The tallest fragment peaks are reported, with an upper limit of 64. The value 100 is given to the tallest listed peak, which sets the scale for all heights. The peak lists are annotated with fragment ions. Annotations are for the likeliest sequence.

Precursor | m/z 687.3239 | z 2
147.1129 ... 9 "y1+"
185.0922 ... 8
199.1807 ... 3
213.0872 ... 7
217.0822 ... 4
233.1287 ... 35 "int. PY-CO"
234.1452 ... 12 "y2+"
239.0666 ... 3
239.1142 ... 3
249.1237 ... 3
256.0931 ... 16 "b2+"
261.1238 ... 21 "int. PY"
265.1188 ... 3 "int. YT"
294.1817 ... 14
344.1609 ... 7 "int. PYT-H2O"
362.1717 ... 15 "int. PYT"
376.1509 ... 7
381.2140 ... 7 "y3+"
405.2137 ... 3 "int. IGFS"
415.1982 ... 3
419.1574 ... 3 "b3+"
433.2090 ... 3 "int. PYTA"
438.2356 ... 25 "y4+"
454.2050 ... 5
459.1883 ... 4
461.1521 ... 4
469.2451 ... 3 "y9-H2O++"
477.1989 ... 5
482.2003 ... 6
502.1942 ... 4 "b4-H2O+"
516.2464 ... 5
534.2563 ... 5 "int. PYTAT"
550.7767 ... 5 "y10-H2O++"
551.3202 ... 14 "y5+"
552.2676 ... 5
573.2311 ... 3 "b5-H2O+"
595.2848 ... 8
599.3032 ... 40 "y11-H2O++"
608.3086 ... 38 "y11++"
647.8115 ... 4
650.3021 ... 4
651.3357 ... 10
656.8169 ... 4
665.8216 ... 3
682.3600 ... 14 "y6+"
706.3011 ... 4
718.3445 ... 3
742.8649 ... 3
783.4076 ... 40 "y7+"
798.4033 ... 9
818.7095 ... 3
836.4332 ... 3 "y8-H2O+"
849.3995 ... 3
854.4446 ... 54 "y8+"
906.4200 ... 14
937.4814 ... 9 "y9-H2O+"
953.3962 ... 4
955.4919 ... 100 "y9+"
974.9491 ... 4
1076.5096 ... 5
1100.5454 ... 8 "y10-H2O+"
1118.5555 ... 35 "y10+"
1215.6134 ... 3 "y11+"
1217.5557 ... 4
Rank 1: [+43.0058]-DPYTATMIGFSK
Certainty: 0.80
Measured neutral mass: 1372.633 Da

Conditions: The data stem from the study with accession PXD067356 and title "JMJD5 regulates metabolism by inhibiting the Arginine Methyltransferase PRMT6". The study's record names Homo sapiens and Mus musculus. The study asks how the dioxygenase JMJD5 acts on its targets and identifies arginine hydroxylation of ISY1, which then inhibits PRMT6. These runs analyse ISY1 in the presence of wild-type or catalytically dead JMJD5, in triplicate, presumably to detect the JMJD5-dependent hydroxylation. Sample conditions: genotype: JMJD5 catalytically dead mutant. Proteins were subjected to digestion with trypsin. Tandem mass spectra were obtained on Orbitrap Fusion Lumos by means of HCD fragmentation.